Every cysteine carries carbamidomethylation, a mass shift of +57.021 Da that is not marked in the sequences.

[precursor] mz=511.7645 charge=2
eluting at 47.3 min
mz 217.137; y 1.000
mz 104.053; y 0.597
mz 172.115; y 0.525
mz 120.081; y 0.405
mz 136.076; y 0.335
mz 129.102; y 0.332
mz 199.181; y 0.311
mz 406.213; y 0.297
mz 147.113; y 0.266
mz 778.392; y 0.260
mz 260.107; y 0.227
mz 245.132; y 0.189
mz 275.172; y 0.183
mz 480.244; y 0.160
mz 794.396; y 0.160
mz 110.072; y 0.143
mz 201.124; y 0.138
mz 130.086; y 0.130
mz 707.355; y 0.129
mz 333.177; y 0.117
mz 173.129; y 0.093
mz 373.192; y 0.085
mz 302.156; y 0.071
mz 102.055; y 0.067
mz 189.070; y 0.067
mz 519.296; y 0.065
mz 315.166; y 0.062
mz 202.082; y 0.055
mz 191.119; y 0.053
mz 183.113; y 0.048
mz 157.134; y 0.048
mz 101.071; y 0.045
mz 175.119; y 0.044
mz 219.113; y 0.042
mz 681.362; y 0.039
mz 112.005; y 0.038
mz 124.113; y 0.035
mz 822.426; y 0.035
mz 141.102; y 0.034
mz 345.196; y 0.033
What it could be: {"MLAGMIMGAK": 0.99}
Modified residues: none
Monoisotopic mass: 1021.5123 Da
Backbone bonds with an ion: 7 of 9
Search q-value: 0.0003
Protein: ABC transporter permease (TPE_1913, S5ZP39)
Residues: 244-253
Residues the ladder does not order: M1-L2, G8-A9
Labelled peaks:
mz 217.137; y 1.000; annotation a2
mz 104.053; y 0.597; annotation imm(M)
mz 172.115; y 0.525; annotation ?
mz 120.081; y 0.405; annotation ?
mz 136.076; y 0.335; annotation ?
mz 129.102; y 0.332; annotation y1-H2O
mz 199.181; y 0.311; annotation ?
mz 406.213; y 0.297; annotation y4
mz 147.113; y 0.266; annotation y1
mz 778.392; y 0.260; annotation y8
mz 260.107; y 0.227; annotation int. AGM
mz 245.132; y 0.189; annotation b2
mz 275.172; y 0.183; annotation y3
mz 480.244; y 0.160; annotation ?
mz 794.396; y 0.160; annotation ?
mz 110.072; y 0.143; annotation ?
mz 201.124; y 0.138; annotation y2-NH3
mz 130.086; y 0.130; annotation y1-NH3
mz 707.355; y 0.129; annotation y7
mz 333.177; y 0.117; annotation ?
mz 173.129; y 0.093; annotation ?
mz 373.192; y 0.085; annotation b4
mz 302.156; y 0.071; annotation int. GMI
mz 102.055; y 0.067; annotation ?
mz 189.070; y 0.067; annotation int. GM
mz 519.296; y 0.065; annotation y5
mz 315.166; y 0.062; annotation ?
mz 202.082; y 0.055; annotation ?
mz 191.119; y 0.053; annotation ?
mz 183.113; y 0.048; annotation ?
mz 157.134; y 0.048; annotation ?
mz 101.071; y 0.045; annotation ?
mz 175.119; y 0.044; annotation ?
mz 219.113; y 0.042; annotation ?
mz 681.362; y 0.039; annotation ?
mz 112.005; y 0.038; annotation ?
mz 124.113; y 0.035; annotation ?
mz 822.426; y 0.035; annotation ?
mz 141.102; y 0.034; annotation ?
mz 345.196; y 0.033; annotation a4

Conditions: Sample details: organism: Treponema pedis; material: cell pellet. Protease for the digest: trypsin. Mass spectrometer used: Q Exactive.